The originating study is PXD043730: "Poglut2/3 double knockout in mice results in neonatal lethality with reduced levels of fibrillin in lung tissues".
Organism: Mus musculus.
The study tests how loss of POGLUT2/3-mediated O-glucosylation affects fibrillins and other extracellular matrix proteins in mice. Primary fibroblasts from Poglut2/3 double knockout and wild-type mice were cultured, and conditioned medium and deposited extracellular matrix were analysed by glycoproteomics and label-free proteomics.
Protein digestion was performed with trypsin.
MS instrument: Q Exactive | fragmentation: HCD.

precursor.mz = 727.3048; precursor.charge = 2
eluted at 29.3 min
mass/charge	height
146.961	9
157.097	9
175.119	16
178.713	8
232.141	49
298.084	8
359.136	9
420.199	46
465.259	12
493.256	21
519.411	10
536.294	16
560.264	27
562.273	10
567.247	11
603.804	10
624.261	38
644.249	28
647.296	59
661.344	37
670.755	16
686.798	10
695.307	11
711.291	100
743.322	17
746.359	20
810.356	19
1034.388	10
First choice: IGQGHC[+47.9847]VSGM[+15.9949]GMGR
Estimated probability: 0.45
Alternative assignments: IGQGHC[+47.9847]VSGMGM[+15.9949]GR (confidence 0.45)
These differ only in where the modification sits.
Protein match: Fibrillin-1 (Fbn1, Q61554)
Annotation under the best match:
175.119	y1
232.141	y2
420.199	y4
567.247	y5
624.261	y6
711.291	y7
810.356	y8
670.755	y13^2+
493.256	b5
644.249	b6
743.322	b7
1034.388	b10
560.264	y6-CH4SO
647.296	y7-CH4SO
746.359	y8-CH4SO
465.259	a5
695.307	precursor-CH4SO^2+